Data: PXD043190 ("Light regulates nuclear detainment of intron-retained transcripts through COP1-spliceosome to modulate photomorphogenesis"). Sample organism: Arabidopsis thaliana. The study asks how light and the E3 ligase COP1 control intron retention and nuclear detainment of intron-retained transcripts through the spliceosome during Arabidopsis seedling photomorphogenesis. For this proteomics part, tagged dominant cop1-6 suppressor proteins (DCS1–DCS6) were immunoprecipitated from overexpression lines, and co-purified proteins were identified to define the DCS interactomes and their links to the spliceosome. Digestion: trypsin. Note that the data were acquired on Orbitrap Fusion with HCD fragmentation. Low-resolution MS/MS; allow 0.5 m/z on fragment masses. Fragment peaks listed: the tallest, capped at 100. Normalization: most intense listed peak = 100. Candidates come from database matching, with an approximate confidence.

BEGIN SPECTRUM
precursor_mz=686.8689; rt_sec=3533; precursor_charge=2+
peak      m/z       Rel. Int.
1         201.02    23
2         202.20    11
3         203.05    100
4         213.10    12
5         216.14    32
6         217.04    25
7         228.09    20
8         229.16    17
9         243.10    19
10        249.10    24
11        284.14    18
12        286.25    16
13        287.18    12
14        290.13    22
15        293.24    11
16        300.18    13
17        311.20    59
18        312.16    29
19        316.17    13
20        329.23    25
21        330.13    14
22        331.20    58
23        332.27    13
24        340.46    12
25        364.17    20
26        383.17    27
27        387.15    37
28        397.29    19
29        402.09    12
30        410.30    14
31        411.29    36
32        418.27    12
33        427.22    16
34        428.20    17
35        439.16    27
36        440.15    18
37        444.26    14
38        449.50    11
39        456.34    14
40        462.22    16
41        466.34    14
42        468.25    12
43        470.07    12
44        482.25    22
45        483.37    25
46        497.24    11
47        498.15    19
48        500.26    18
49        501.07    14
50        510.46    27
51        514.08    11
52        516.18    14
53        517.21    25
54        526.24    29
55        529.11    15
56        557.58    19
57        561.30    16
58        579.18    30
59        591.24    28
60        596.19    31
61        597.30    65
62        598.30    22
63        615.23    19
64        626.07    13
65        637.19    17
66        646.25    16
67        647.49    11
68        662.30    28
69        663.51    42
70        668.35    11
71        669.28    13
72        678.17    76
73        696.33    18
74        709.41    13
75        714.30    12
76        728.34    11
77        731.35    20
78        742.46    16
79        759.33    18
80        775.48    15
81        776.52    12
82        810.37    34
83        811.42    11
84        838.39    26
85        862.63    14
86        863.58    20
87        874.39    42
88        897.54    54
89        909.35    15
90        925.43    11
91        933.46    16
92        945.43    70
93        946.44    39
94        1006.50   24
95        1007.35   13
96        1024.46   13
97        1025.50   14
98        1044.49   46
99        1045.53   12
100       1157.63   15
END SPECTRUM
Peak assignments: 203.05 y2; 216.14 b2; 311.20 b3-H2O; 329.23 b3; 331.20 y3; 428.20 b4; 482.25 b5-NH3; 500.26 y5-NH3; 517.21 y5; 646.25 y6; 678.17 parent-H2O(2+); 759.33 y7; 838.39 b8-H2O; 874.39 y8; 925.43 b9-H2O; 945.43 y9; 946.44 y9+i; 1024.46 b10-H2O; 1025.50 b10-NH3; 1044.49 y10; 1045.53 y10+i; 1157.63 y11
Putative IDs:
1. QSIVADIESVKPS, firm
Mods: none
Monoisotopic mass: 1371.7246 Da
Precursor error: -1.0 ppm
Intensity explained: 33%
Cleavages seen: 9 of 12
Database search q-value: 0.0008
Residues the ladder does not order: Q1-S2, S9-V10, P12-S13